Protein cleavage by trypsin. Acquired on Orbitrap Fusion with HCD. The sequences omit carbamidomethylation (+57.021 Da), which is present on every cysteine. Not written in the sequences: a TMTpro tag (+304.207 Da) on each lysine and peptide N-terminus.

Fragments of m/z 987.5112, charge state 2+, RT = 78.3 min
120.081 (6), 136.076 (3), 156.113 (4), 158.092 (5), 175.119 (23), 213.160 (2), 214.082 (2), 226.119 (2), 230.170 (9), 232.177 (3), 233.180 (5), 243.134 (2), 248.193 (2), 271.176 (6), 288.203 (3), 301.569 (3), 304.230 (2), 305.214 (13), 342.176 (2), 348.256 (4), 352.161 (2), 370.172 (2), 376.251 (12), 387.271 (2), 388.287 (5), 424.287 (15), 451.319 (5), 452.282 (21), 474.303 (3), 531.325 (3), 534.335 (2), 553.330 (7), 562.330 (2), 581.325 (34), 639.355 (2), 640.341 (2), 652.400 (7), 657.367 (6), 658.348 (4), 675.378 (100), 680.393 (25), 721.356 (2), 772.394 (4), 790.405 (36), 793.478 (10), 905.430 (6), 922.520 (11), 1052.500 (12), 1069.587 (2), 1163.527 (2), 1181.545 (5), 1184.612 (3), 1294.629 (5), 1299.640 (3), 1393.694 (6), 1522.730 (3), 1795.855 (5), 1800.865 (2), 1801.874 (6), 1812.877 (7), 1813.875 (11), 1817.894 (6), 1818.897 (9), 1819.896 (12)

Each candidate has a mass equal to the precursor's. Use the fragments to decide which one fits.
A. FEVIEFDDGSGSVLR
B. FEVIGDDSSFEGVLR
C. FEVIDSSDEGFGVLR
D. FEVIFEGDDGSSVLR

A fits best.

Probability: 99%
Fragment assignments: 120.081 -> Imm-F | 158.092 -> y1-NH3 | 175.119 -> y1 | 213.160 -> int. VI | 243.134 -> int. IE | 271.176 -> y2-NH3 | 288.203 -> y2 | 305.214 -> intact tag | 387.271 -> y3 | 424.287 -> a1 | 452.282 -> b1 | 474.303 -> y4 | 531.325 -> y5 | 553.330 -> a2 | 581.325 -> b2 | 652.400 -> a3 | 657.367 -> y7-H2O | 658.348 -> y7-NH3 | 675.378 -> y7 | 680.393 -> b3 | 772.394 -> y8-H2O | 790.405 -> y8 | 793.478 -> b4 | 905.430 -> y9 | 922.520 -> b5 | 1052.500 -> y10 | 1069.587 -> b6 | 1163.527 -> y11-H2O | 1181.545 -> y11 | 1184.612 -> b7 | 1294.629 -> y12 | 1299.640 -> b8 | 1393.694 -> y13 | 1522.730 -> y14